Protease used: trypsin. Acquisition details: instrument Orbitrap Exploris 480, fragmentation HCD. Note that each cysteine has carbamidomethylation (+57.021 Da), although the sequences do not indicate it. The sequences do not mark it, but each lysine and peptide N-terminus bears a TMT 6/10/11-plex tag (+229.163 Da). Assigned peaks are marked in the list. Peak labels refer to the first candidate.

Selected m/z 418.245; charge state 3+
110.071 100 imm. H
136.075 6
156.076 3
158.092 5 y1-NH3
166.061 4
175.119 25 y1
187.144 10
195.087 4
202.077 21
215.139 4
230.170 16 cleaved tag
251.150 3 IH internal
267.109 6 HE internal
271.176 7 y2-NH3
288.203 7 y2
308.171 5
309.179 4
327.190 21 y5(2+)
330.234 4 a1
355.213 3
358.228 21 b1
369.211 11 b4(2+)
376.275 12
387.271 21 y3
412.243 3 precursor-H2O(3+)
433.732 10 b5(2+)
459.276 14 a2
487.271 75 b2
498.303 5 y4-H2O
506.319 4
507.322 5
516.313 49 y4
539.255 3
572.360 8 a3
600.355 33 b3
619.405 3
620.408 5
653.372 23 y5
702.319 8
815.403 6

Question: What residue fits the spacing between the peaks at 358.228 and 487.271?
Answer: The gap comes to 129.043. The residue that fits is glutamate (E), residue mass 129.043.

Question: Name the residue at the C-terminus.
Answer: Arginine, symbol R.

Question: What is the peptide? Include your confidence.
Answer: QEIHEVIR
How sure: very high, 99%
Also possible: n/a

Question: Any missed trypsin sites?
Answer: None were missed.

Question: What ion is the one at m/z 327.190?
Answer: Identity of m/z 327.190: y5(2+) - the last 5 residues (HEVIR), charge 2+.

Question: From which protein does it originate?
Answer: Adenylosuccinate lyase (EU348_03110, A0A411DIM8, Chryseobacterium indologenes), residues 388 to 395; number of other genes with the same peptide: 4.

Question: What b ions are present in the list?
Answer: b1, b2, b3, b4 and b5.